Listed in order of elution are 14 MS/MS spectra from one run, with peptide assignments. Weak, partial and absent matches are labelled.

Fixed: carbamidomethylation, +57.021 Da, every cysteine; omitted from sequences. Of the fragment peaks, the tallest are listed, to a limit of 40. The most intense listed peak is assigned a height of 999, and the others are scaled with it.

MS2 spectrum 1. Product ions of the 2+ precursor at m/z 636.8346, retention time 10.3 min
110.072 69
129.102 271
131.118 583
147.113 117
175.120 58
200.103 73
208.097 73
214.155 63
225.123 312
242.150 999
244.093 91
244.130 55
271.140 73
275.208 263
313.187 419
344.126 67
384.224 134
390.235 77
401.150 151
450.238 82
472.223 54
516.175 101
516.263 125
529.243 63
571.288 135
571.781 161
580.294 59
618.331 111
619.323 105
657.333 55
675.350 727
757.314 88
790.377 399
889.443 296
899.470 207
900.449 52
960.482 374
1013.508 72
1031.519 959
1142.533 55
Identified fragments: y1-H2O 129.102, y1 147.113, int QA 200.103, a2 214.155, b2-NH3 225.123, b2 242.150, int DK 244.130, int QAA 271.140, y2 275.208, b3 313.187, int PMD 344.126, b4 384.224, y3 390.235, int DGPM 401.150, int PMDK 472.223, y10(2+) 516.263, y11-H2O(2+) 571.288, y11-NH3(2+) 571.781, y11(2+) 580.294, y5 618.331, y6-H2O 657.333, y6 675.350, y7 790.377, y8 889.443, y9 960.482, y10-H2O 1013.508, y10 1031.519
Shortlist:
  LQAAVDGPMDKK: 99%
PTMs: none | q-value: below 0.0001 | Protein: B-cell receptor-associated protein 31 (BCAP31, P51572) | Species: Homo sapiens

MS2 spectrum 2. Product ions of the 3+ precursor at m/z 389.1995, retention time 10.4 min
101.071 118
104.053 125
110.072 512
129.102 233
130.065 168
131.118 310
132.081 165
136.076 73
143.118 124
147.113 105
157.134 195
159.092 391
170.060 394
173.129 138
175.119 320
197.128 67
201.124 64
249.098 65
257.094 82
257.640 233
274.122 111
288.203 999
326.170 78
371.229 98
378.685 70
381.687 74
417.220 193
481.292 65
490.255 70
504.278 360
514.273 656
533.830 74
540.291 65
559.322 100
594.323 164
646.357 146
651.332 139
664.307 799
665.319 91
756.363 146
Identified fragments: Imm-Q 101.071, Imm-H 110.072, Imm-W 159.092, y1 175.119, y5(2+) 257.640, y6(2+) 326.170, y7-NH3(2+) 381.687, y4 417.220, y9(2+) 490.255, y5 514.273, y6 651.332
Shortlist:
  WSIQHPGGQR: 99%
PTMs: none | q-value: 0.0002 | Protein: Acyl-CoA 6-desaturase (FADS2, O95864) | Species: Homo sapiens

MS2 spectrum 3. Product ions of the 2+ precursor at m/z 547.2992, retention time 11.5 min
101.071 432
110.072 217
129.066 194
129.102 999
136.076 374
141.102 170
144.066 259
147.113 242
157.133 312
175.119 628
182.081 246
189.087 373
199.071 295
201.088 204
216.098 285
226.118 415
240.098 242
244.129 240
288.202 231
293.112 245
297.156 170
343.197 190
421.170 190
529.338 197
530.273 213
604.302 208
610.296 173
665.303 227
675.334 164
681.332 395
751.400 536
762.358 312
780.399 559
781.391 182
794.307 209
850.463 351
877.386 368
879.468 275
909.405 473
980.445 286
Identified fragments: Imm-Q 101.071, y1-H2O 129.102, Imm-Y 136.076, y1 147.113, b2-H2O 226.118, b2 244.129, b3 343.197, y6 751.400, y7 850.463
Shortlist:
  DKVYEQLAK: 90%
PTMs: none | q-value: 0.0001 | Protein: Protein UXT (UXT, Q9UBK9) | Species: Homo sapiens

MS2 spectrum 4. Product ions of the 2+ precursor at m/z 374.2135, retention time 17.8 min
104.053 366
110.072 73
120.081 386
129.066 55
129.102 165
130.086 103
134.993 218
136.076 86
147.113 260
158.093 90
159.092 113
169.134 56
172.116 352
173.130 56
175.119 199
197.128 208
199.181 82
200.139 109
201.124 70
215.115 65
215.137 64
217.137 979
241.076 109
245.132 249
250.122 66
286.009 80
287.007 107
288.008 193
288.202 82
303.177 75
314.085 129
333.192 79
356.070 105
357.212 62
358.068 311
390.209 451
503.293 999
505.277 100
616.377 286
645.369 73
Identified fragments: Imm-M 104.053, int AG 129.066, y1-NH3 158.093, int LS-CO 173.130, y1 175.119, int LS 201.124, y2-NH3 215.115, a2 217.137, b2 245.132, y3 303.177, y4 390.209, y5 503.293, y6 616.377
Shortlist:
  MLLSAGR: 99%
PTMs: none | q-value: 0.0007 | Protein: WD repeat-containing protein 43 (WDR43, Q15061) | Species: Homo sapiens

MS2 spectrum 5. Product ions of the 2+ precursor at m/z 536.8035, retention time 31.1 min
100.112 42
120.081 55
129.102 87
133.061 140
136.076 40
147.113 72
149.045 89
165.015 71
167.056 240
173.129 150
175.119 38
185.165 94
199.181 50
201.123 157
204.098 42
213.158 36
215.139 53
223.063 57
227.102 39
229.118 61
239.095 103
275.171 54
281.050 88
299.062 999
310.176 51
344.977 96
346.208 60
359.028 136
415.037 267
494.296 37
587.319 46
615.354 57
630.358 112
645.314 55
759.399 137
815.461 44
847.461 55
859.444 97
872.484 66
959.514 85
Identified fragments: y1-H2O 129.102, y1 147.113, a2 173.129, b2 201.123, y3 275.171, y4 346.208, y7 630.358, y8 759.399, y9 872.484, y10 959.514
Shortlist:
  ISIEGNIAAGK: 99%
PTMs: none | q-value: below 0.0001 | Protein: Deoxycytidine kinase (DCK, P27707) | Species: Homo sapiens

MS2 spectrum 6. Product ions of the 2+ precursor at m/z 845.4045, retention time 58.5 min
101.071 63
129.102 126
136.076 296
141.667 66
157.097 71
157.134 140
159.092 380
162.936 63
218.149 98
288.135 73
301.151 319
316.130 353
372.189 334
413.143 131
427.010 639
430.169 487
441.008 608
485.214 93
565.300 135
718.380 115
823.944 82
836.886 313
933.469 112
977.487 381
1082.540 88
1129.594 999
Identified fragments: Imm-Q 101.071, Imm-W 159.092, a2 288.135, b2 316.130, b3-NH3 413.143, b3 430.169, y10(2+) 565.300, y6 718.380, parent-NH3(2+) 836.886, y8 933.469, y10 1129.594
Shortlist:
  WENMPVSQSLQTNR: 90%
PTMs: none | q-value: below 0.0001 | Protein: Vacuolar protein-sorting-associated protein 36 (VPS36, Q86VN1) | Species: Homo sapiens

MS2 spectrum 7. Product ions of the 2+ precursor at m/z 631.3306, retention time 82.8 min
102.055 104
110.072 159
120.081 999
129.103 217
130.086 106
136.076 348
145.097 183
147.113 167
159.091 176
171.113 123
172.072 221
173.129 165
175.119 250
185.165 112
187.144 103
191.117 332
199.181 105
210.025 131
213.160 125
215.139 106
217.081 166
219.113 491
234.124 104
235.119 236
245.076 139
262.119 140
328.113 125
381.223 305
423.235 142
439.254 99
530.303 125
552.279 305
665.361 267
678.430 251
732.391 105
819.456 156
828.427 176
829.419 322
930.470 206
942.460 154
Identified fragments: Imm-H 110.072, Imm-F 120.081, y1-H2O 129.103, y1-NH3 130.086, y1 147.113, a2 191.117, b2 219.113, y9 930.470
Shortlist:
  AFISSSTLNGHK: 90%
PTMs: none | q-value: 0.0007 | Protein: Zinc finger protein 91 (ZNF91, Q05481) | Species: Homo sapiens

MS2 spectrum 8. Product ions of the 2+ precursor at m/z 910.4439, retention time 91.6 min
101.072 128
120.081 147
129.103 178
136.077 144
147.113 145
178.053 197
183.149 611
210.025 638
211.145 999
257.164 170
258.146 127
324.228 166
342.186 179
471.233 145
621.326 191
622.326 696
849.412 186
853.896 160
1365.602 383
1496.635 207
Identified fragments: Imm-Q 101.072, y1-H2O 129.103, y1 147.113, a2 183.149, b2 211.145, y2-NH3 258.146, b3 324.228, int PLM 342.186, y7 849.412, y14(2+) 853.896, y11 1365.602, y12 1496.635
Shortlist:
  LPLMECVQMTQDVQK: 90%
PTMs: only the fixed ones | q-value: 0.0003 | Protein: ATP-dependent 6-phosphofructokinase, platelet type (PFKP, Q01813) | Species: Homo sapiens

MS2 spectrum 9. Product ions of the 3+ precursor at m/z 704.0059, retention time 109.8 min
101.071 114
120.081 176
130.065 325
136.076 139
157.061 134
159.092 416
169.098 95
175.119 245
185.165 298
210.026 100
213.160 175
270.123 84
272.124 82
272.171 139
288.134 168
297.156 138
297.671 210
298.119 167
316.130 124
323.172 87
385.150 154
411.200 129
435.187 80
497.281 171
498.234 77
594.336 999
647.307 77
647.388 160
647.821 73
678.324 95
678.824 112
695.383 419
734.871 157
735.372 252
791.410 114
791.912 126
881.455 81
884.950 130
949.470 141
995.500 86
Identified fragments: Imm-Q 101.071, Imm-W 159.092, int PA 169.098, y1 175.119, int SSP 272.124, y2 272.171, a2 288.134, int PAQ 297.156, y5(2+) 297.671, b2-H2O 298.119, b2 316.130, int PPQ 323.172, b3-H2O 385.150, int PAQN 411.200, y4 497.281, b4-H2O 498.234, y5 594.336, y6 695.383, y7 881.455, y8 995.500
Shortlist:
  EWSLESSPAQNWTPPQPR: 90%
PTMs: none | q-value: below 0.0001 | Protein: ADP-ribosylation factor GTPase-activating protein 1 (ARFGAP1, Q8N6T3) | Species: Homo sapiens

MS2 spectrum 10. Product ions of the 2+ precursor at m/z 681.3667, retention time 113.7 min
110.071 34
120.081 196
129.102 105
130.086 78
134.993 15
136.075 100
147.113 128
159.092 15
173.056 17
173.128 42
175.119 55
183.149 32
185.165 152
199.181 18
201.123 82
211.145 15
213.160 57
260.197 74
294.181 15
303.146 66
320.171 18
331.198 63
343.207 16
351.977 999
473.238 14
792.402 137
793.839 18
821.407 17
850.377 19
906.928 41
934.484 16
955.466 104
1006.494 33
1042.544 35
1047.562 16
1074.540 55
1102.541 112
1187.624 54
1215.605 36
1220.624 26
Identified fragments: Imm-F 120.081, y1-H2O 129.102, y1-NH3 130.086, Imm-Y 136.075, y1 147.113, y2 260.197, b2-NH3 303.146, b2 320.171, int PLFD 473.238, b6 792.402, b7 955.466, a8 1074.540, b8 1102.541, a9 1187.624, b9 1215.605
Shortlist:
  YRPLFDYFLK: 99%
PTMs: none | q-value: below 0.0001 | Protein: Isoleucine--tRNA ligase, cytoplasmic (IARS1, P41252) | Species: Homo sapiens

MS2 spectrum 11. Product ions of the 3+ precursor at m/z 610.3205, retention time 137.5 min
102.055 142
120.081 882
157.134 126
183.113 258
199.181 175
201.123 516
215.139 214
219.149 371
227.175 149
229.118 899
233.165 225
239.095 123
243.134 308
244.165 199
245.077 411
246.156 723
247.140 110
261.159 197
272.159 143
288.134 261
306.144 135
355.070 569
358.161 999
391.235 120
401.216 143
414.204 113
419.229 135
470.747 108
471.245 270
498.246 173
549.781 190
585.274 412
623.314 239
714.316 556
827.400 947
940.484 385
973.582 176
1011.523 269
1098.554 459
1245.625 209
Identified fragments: Imm-E 102.055, a2 201.123, b2 229.118, y6(2+) 391.235, b4 471.245, y10(2+) 623.314, y10 1245.625
Shortlist:
  DLLELETSM[+15.9949]KDLHIR: 90%
PTMs: oxidation on M9 | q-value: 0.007 | Protein: Kinesin-like protein KIF27 (KIF27, Q86VH2) | Species: Homo sapiens

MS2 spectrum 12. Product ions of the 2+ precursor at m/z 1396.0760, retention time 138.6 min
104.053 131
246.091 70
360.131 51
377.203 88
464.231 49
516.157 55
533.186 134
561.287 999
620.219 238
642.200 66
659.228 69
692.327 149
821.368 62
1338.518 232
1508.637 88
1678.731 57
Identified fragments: Imm-M 104.053, int MN 246.091, int MNN 360.131, y3 377.203, y4 464.231, b4-NH3 516.157, b4 533.186, y5 561.287, b5 620.219, b6-H2O 659.228, y6 692.327, y7 821.368, y12 1338.518, y14 1508.637, y16 1678.731
Shortlist:
  [+42.0106]-MMNNSGYSDAGLGLGDETDEMPSTEK: 90%
PTMs: acetylation on the N-terminus | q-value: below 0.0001 | Protein: Filamin-C (FLNC, Q14315) | Species: Homo sapiens

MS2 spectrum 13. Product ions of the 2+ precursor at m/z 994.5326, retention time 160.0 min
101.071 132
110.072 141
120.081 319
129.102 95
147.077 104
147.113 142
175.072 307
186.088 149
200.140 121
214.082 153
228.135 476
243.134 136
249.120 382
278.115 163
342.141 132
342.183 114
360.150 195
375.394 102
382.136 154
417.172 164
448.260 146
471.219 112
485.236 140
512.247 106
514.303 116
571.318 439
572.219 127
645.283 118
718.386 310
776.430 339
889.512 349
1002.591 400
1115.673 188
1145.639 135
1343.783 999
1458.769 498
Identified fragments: Imm-Q 101.071, y1-H2O 129.102, a2 147.077, y1 147.113, b2 175.072, int GQ 186.088, int NL-CO 200.140, b3-H2O 214.082, int NL 228.135, b4-H2O 342.141, int PML 342.183, b4 360.150, b5 417.172, y4 448.260, b6-H2O 512.247, b7 645.283, y7 776.430, y8 889.512, y9 1002.591, y10 1115.673, y12 1343.783
Shortlist:
  SSGQGIDPMLLLTNLGMIK: 99%
PTMs: none | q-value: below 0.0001 | Protein: Pannexin-1 (PANX1, Q96RD7) | Species: Homo sapiens

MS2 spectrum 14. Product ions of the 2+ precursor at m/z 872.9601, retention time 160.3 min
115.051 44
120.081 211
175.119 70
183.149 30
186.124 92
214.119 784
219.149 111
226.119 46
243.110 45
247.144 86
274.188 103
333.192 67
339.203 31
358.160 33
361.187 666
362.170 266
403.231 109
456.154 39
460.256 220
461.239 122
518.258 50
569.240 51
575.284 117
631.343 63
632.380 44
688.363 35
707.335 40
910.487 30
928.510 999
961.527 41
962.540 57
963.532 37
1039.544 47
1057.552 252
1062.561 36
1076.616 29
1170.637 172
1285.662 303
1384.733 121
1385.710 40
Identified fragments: Imm-F 120.081, y1 175.119, y3 361.187, y4 460.256, y9-H2O 910.487, b12 1285.662, b13 1384.733
Shortlist:
  VDIFVKDVQPGSVADR: 25%

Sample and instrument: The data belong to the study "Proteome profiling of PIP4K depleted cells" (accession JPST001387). Source species: Homo sapiens. Proteolytic enzyme: trypsin. Data acquired on Q Exactive.